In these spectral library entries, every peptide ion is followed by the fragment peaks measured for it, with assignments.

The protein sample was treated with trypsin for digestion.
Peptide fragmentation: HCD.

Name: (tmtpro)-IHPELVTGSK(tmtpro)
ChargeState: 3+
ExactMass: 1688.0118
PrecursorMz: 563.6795
msms:
  - [555.358, 100, "b2"]
  - [391.230, 98, "b4²⁺"]
  - [418.299, 63, "b1"]
  - [227.103, 53, "int PE"]
  - [696.422, 51, "y4"]
  - [377.233, 47]
  - [595.374, 38, "y3"]
  - [340.187, 30, "int PEL"]
  - [110.072, 29, "H immonium"]
  - [451.320, 27, "y1"]
  - [447.772, 24, "b5²⁺"]
  - [278.183, 23, "b2²⁺"]
  - [199.108, 23, "int PE-CO"]
  - [527.363, 22, "a2"]
  - [305.215, 21, "whole tag"]
  - [390.304, 17, "a1"]
  - [538.353, 16, "y2"]
  - [230.171, 16]
  - [795.490, 15, "y5"]
  - [433.775, 9]
  - [233.181, 8]
  - [465.246, 7]
  - [326.709, 6, "b3²⁺"]
  - [175.087, 6]
  - [388.288, 6]
  - [781.453, 5, "b4"]
  - [908.574, 5, "y6"]
  - [419.259, 5]
  - [235.119, 4, "int HP"]
  - [264.185, 4]
  - [185.165, 4]
  - [312.192, 3]
  - [232.177, 3]
  - [323.225, 3]
  - [411.260, 3]
  - [175.119, 3]
  - [678.413, 3, "y4-H2O"]
  - [405.269, 3]
  - [346.151, 3]
  - [693.449, 3]
ID confidence: high

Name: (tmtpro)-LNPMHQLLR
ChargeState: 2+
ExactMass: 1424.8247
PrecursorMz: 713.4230
msms:
  - [1270.713, 100]
  - [1269.710, 98]
  - [1265.696, 73]
  - [1268.706, 58]
  - [894.498, 36, "y7"]
  - [418.299, 35, "b1"]
  - [532.342, 33, "b2"]
  - [1264.694, 32]
  - [1008.542, 32, "y8"]
  - [175.119, 32, "y1"]
  - [513.280, 30, "b6²⁺"]
  - [110.072, 29, "H immonium"]
  - [760.435, 24, "b4"]
  - [305.215, 22, "whole tag"]
  - [390.304, 20, "a1"]
  - [230.170, 17]
  - [1252.686, 15]
  - [707.445, 13]
  - [991.514, 12, "y8-NH3"]
  - [1196.669, 12]
  - [457.764, 11]
  - [266.125, 11]
  - [449.251, 11, "b5²⁺"]
  - [451.321, 11]
  - [1251.683, 11]
  - [666.405, 11, "y5"]
  - [569.822, 10, "b7²⁺"]
  - [1248.671, 10]
  - [1121.628, 9]
  - [529.346, 8, "y4"]
  - [877.472, 8, "y7-NH3"]
  - [1247.672, 8]
  - [704.907, 8, "parent-NH3²⁺"]
  - [649.380, 7, "y5-NH3"]
  - [720.388, 7, "int PMHQLL"]
  - [619.416, 7]
  - [494.219, 7, "int PMHQ"]
  - [607.303, 7, "int PMHQL"]
  - [718.487, 7]
  - [566.347, 6]
ID confidence: high

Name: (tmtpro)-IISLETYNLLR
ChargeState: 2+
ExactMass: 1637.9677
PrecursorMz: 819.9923
msms:
  - [1483.859, 100]
  - [1482.854, 88]
  - [1478.842, 88]
  - [1481.851, 81]
  - [418.299, 69, "b1"]
  - [175.119, 69, "y1"]
  - [1221.687, 50, "y10"]
  - [779.440, 42, "y6"]
  - [810.959, 40]
  - [230.171, 37]
  - [1108.603, 35, "y9"]
  - [305.214, 35, "whole tag"]
  - [451.320, 35]
  - [390.304, 34, "a1"]
  - [1477.845, 33]
  - [860.542, 24, "b5"]
  - [1007.521, 23]
  - [136.076, 22, "Y immonium"]
  - [531.382, 21, "b2"]
  - [1006.523, 21]
  - [120.081, 18]
  - [404.283, 17]
  - [618.416, 17, "b3"]
  - [402.247, 17]
  - [787.985, 17]
  - [110.072, 15]
  - [1409.812, 14]
  - [499.301, 14]
  - [732.422, 14]
  - [961.590, 14, "b6"]
  - [1464.831, 13]
  - [1460.805, 13]
  - [845.509, 13]
  - [731.500, 12, "b4"]
  - [1418.837, 12]
  - [1238.699, 12, "b8"]
  - [517.369, 11]
  - [388.289, 11]
  - [158.093, 11, "y1-NH3"]
  - [908.485, 11, "y7"]
ID confidence: high